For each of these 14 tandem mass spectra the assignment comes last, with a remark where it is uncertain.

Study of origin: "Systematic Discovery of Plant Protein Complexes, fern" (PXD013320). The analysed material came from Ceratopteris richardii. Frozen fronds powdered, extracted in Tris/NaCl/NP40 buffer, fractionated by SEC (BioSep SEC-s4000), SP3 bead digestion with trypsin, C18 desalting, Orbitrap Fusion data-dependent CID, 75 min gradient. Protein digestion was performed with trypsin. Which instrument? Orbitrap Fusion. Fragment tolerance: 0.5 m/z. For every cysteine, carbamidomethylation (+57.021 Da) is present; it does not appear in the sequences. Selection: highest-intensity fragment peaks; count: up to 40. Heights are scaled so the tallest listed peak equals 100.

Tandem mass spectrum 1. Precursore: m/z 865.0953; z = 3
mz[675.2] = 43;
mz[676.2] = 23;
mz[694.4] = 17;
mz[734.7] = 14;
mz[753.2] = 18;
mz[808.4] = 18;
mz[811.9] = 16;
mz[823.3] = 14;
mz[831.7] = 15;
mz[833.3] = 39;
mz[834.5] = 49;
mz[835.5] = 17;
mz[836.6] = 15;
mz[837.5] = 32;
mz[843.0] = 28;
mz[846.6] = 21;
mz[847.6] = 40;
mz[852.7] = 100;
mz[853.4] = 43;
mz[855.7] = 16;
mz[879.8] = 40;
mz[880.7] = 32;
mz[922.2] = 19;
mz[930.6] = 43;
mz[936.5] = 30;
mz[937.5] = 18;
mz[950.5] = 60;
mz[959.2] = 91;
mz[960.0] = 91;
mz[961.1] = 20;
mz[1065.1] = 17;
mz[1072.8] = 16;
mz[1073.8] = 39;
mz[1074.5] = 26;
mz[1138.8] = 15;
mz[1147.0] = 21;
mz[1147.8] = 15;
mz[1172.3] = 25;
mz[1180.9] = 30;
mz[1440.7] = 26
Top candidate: DALFDIGTPSPILVSEGANTM(ox)DVGR as its M+2 isotope (0.85) or none of these (0.15)
Peak identities: b6 (675.2), b6 iso1 (676.2), y6 (694.4), y7 (808.4), y16^2+ (831.7), b8 (833.3), y17^2+ (879.8), b9 or y18^2+ (930.6), y9 (936.5), y9 iso1 (937.5), y19^2+ (959.2), b21^2+ (1073.8), y22^2+ (1147.0), b23^2+ (1180.9)

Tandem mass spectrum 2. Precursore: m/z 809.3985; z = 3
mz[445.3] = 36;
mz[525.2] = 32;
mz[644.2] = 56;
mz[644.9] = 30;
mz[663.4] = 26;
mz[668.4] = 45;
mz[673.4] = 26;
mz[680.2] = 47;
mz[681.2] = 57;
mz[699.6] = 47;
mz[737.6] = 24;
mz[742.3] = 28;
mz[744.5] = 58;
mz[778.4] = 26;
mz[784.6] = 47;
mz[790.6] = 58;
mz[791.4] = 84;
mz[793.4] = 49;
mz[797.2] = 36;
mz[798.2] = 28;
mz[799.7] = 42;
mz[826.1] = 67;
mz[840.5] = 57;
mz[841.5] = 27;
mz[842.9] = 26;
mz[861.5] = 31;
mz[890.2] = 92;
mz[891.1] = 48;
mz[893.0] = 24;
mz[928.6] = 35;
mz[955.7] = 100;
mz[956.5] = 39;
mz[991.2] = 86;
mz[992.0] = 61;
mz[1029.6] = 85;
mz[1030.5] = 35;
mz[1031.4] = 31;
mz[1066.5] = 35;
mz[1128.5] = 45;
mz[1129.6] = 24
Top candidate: DSEIAMGAYQPAHTIVSEPPSPK as its M+1 isotope (0.90)
Peak identities: b4 (445.3), y5 (525.2), y13^2+ (680.2), y14^2+ (744.5), b15^2+ (793.4), y15^2+ (826.1), y8 (840.5), y8 iso1 (841.5), b16^2+ (842.9), y16^2+ (861.5), y17^2+ (890.2), y18^2+ (955.7), y19^2+ (991.2), b10 (1066.5)

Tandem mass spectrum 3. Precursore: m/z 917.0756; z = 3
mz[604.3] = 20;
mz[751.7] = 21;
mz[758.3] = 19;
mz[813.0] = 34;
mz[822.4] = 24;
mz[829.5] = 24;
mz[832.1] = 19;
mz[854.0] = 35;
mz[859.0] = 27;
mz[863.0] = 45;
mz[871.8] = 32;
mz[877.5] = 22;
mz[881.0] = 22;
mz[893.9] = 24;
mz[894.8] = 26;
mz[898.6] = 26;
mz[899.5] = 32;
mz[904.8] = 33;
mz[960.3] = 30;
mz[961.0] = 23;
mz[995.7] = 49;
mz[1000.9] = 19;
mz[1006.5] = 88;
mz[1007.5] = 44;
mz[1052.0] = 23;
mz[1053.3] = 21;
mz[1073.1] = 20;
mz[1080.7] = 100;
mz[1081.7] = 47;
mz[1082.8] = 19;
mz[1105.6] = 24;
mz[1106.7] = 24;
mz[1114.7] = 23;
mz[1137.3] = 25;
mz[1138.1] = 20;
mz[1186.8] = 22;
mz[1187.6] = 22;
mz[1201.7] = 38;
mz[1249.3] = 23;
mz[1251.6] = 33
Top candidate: YTEAGMSDHDAYSNTVECITGVISK as its M+1 isotope (0.60) or none of these (0.40)
Peak identities: y6 (604.3), b15^2+ (822.4), b16^2+ (871.8), y8 (877.5), y9 (1006.5), y9 iso1 (1007.5), b19^2+ (1073.1), y10 (1105.6), b22^2+ (1201.7), b23-18^2+ (1249.3)

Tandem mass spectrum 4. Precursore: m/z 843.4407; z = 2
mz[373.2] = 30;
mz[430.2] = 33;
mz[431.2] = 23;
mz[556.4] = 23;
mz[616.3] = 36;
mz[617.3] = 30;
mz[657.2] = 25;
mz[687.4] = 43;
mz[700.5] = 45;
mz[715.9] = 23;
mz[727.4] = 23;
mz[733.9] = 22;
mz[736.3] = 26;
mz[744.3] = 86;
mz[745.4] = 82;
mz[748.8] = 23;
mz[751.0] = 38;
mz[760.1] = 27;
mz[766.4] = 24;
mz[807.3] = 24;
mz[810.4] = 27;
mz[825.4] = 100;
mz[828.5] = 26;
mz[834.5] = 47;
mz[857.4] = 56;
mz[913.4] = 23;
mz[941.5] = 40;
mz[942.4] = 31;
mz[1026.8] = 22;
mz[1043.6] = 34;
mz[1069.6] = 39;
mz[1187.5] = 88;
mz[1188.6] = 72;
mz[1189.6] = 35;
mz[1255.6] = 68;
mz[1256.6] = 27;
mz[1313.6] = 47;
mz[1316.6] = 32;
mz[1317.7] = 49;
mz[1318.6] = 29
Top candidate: LAAIEGSWLGAWGPEK as its M+1 isotope (0.99)
Peak identities: y3 (373.2), y4 (430.2), y5 (616.3), y6 (687.4), y13^2+ (715.9), y7 (744.3), y14^2+ (751.0), b8-18 (810.4), b8 (828.5), y8 (857.4), b9 (941.5), y9 (1043.6), b11 (1069.6), y11 (1187.5), y11 iso1 (1188.6), b12 (1255.6), b12 iso1 (1256.6), y12 (1316.6)

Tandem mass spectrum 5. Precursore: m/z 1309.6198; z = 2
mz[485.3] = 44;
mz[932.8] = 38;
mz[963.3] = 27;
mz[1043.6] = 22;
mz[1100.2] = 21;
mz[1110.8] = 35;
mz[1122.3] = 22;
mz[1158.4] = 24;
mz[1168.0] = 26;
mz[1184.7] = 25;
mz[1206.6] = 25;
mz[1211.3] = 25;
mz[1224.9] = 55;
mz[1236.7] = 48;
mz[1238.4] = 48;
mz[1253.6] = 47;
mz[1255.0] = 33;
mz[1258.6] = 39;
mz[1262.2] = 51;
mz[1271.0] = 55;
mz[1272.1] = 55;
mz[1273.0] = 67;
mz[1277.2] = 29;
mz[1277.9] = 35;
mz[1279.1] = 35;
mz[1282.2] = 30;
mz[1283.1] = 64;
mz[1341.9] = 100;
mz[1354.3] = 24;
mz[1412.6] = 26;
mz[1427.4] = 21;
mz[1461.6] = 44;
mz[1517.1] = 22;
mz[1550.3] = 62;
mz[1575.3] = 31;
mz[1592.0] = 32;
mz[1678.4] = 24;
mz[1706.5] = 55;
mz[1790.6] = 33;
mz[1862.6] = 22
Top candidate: DGSIGFEELEQAALNSEDQVPPSGK as its M+1 isotope (0.80) or none of these (0.20)
Peak identities: y5 (485.3), y10 (1043.6), b12-18 (1258.6), y12 (1271.0), y12 iso1 (1272.1), y13 (1341.9), y14 (1412.6)

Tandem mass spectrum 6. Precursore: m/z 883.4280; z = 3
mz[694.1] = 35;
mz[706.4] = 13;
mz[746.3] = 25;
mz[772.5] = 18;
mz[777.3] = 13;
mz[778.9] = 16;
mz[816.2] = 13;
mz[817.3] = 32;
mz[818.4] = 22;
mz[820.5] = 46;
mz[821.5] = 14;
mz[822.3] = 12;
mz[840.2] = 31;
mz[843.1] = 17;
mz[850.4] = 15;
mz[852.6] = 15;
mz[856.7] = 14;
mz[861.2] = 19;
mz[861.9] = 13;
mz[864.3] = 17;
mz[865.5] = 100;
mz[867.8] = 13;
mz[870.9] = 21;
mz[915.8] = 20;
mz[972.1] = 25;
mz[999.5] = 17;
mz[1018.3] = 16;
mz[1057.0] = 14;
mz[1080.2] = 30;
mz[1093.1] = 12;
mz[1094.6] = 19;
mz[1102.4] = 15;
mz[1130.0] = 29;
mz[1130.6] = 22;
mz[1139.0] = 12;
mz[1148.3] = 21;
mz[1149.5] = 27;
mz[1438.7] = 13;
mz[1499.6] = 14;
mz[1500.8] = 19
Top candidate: VNASYGLDPNVANAIMEAAQEVADGK as its M+1 isotope (0.90)
Peak identities: b14^2+ (694.1), y7 (746.3), b16^2+ (816.2), y8 (817.3), y8 iso1 (818.4), b8 (820.5), b8 iso1 (821.5), y17^2+ (865.5), b18^2+ (915.8), y19^2+ (972.1), y10-18 (999.5), y21^2+ (1057.0), b21^2+ (1080.2), a11 (1102.4), b11 (1130.6), y22^2+ (1139.0), y11 (1148.3), b15 (1499.6)

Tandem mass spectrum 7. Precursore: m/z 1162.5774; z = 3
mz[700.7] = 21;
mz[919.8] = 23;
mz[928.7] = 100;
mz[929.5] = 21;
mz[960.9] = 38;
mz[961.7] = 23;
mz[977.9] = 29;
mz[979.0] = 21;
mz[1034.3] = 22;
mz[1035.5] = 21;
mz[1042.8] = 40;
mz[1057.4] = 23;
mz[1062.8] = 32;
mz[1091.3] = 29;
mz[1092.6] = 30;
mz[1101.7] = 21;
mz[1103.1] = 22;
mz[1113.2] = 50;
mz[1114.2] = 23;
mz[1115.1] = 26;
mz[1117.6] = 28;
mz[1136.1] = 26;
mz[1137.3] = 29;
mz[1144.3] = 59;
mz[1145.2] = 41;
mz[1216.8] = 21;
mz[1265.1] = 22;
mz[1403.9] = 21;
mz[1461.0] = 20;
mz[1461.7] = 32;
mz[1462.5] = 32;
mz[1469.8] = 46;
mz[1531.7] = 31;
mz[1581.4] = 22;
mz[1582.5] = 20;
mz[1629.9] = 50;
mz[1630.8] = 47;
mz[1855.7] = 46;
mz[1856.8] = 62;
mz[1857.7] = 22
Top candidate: TLPVHSPATGEVLVEVPYM(ox)GEVETNSAINEASK as its M+1 isotope (0.55) or none of these (0.45)
Peak identities: y17^2+ (928.7), y18^2+ (977.9), y10 or y19-17^2+ (1034.3), y19^2+ (1042.8), b21-18^2+ (1103.1), b27-18^2+ (1403.9), b16 (1629.9), b16 iso1 (1630.8), y17 (1855.7), y17 iso1 (1856.8)

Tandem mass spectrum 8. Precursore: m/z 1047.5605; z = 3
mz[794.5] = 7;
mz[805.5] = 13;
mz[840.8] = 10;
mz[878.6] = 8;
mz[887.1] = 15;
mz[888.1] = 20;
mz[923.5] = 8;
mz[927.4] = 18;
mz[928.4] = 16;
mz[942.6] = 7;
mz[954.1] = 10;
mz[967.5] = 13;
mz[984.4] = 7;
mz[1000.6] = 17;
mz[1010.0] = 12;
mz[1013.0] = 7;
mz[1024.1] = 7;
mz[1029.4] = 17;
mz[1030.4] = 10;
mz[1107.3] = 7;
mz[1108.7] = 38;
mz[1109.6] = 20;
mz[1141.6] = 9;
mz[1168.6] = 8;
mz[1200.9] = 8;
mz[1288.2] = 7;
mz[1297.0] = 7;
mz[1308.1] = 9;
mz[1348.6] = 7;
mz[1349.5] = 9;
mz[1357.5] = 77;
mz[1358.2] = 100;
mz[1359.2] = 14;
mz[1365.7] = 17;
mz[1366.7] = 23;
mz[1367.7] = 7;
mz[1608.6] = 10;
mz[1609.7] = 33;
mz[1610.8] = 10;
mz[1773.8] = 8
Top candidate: APAWPVSVDGPRPQTTIPVEIPQGPSTVNK as its M+2 isotope (0.60) or none of these (0.40)
Peak identities: y16^2+ (840.8), b17-18^2+ (878.6), b9 (923.5), y9 (927.4), y27^3+ (967.5), y21^2+ (1108.7), y26^2+ (1357.5), y13 (1365.7), b17 (1773.8)

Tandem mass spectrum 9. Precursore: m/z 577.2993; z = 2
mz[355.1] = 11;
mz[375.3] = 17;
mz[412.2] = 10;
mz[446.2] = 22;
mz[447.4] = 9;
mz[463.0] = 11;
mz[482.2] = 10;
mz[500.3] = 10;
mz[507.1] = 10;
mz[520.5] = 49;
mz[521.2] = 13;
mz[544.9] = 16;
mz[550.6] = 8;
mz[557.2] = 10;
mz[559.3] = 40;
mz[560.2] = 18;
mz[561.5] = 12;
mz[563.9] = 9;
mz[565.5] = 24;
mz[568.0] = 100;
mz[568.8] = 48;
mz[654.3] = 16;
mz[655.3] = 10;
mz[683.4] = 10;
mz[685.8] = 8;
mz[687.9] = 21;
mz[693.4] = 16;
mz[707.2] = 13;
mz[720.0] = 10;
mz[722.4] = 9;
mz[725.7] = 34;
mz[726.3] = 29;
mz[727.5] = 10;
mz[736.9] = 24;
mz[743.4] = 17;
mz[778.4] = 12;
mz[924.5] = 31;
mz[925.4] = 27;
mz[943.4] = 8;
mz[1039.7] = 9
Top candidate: IDSDYLASIR as its M+1 isotope (0.99)
Peak identities: y3 (375.3), y4 (446.2), y4 iso1 (447.4), y8^2+ (463.0), y9^2+ (520.5), y5 (559.3), y5 iso1 (560.2), prec-18^2+ (568.0), b6 (707.2), y6 (722.4), b7 (778.4), y8 (924.5)

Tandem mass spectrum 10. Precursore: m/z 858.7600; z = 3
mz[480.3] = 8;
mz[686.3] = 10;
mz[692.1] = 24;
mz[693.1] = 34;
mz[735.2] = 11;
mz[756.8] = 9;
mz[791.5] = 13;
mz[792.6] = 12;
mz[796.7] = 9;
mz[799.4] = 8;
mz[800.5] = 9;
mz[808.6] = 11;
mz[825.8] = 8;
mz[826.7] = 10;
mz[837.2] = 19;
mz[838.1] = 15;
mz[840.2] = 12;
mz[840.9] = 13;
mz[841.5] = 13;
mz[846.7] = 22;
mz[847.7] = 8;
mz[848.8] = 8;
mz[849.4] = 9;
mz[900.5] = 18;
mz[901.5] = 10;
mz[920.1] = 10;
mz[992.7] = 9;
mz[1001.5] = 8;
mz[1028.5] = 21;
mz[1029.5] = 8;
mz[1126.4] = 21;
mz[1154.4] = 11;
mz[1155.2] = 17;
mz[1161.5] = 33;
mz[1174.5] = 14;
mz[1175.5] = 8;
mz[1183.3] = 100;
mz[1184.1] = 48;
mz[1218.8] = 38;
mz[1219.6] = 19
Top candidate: HAGGPWELGLCETHQTLINNGLR as its M+1 isotope (0.85) or none of these (0.15)
Peak identities: y6 (686.3), b7 (735.2), y7 (799.4), b22^3+ (800.5), b15^2+ (837.2), y8 (900.5), y8 iso1 (901.5), y16^2+ (920.1), y9 (1028.5), y9 iso1 (1029.5), y19^2+ (1126.4), y20^2+ (1154.4), y21^2+ (1183.3), y22^2+ (1218.8)

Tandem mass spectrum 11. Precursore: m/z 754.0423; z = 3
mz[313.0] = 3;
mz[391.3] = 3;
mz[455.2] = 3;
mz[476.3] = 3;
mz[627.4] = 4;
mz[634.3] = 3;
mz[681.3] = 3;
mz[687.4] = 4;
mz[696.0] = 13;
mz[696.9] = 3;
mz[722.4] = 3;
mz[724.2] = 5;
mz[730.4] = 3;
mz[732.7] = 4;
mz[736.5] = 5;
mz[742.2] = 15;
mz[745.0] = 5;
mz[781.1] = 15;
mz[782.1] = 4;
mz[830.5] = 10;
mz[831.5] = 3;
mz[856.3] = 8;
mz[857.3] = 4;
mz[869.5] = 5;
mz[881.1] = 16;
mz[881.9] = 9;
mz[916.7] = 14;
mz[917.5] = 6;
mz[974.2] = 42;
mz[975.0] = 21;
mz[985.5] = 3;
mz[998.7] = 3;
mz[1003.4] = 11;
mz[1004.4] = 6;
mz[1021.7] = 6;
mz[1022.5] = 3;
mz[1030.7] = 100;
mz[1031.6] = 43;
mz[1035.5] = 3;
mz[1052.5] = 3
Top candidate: AQLDATVGIHPSAAEEFVTM(ox)R as its M+1 isotope (0.90)
Peak identities: b3 (313.0), y11^2+ (627.4), y12^2+ (696.0), y14^2+ (781.1), y15^2+ (830.5), y16^2+ (881.1), y17^2+ (916.7), y18^2+ (974.2), y19^2+ (1030.7), y9-17 (1052.5)

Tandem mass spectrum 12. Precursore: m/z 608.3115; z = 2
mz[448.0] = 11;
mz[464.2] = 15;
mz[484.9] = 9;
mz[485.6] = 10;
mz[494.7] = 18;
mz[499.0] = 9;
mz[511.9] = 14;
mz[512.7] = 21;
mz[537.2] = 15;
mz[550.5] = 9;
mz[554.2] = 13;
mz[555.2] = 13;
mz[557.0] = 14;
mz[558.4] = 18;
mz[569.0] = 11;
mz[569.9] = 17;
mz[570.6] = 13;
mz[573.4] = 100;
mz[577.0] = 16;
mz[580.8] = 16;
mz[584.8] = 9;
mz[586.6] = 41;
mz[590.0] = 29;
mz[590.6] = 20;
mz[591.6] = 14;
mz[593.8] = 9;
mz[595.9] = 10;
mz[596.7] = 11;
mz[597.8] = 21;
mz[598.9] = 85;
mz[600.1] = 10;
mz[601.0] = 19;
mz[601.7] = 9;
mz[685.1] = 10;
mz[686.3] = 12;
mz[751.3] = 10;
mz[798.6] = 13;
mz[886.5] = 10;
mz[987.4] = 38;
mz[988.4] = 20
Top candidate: VQTDGHITTSR as its M+1 isotope (0.99)
Peak identities: y4 (464.2), y10^2+ (558.4), prec-18^2+ (598.9), b7 (751.3), y8 (886.5), y9 (987.4), y9 iso1 (988.4)

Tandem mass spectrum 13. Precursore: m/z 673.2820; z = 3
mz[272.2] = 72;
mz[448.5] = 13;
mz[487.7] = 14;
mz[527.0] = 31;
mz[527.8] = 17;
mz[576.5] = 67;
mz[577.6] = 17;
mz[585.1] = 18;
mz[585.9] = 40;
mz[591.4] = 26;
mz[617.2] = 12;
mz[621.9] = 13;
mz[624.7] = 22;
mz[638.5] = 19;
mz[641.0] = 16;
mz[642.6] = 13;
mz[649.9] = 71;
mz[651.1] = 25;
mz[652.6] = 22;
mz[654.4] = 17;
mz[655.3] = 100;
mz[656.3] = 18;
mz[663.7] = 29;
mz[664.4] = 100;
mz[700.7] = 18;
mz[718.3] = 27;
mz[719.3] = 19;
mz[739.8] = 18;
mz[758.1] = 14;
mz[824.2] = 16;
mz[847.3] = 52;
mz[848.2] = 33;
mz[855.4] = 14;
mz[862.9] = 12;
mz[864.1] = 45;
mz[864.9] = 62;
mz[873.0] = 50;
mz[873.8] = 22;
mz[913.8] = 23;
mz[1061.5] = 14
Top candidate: MAQHEEGEGTVETDDDPR as its M+2 isotope (0.85) or none of these (0.15)
Peak identities: y2 (272.2), b11-18^2+ (576.5), b11^2+ (585.1), y5 (617.2), b12^2+ (649.9), b13^2+ (700.7), y6 (718.3), b14^2+ (758.1), y7 (847.3), y7 iso1 (848.2), b16^2+ (873.0)

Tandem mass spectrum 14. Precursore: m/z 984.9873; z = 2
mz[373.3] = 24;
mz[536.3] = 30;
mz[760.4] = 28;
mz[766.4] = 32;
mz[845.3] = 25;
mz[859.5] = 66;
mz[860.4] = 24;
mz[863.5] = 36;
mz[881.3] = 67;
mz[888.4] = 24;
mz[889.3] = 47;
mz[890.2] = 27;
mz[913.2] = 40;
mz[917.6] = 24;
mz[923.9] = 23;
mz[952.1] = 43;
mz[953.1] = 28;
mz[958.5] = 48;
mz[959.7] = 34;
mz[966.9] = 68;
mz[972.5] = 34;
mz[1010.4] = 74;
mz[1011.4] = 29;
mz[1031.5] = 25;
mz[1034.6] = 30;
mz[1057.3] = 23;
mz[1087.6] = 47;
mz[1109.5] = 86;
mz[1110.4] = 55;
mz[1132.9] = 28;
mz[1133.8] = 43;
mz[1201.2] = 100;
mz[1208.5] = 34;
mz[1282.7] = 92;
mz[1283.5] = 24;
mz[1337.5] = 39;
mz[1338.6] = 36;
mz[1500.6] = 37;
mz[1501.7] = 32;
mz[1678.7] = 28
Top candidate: ALGLLYEVVEDM(ox)AEQSGK as its M+1 isotope (0.90)
Peak identities: b7 (760.4), y7 (766.4), b8 (859.5), b8 iso1 (860.4), y8 (881.3), b9 (958.5), b9 iso1 (959.7), y9 (1010.4), y9 iso1 (1011.4), b10 (1087.6), y10 (1109.5), y10 iso1 (1110.4), y11 (1208.5), y12 (1337.5), y12 iso1 (1338.6), y13 (1500.6), y13 iso1 (1501.7)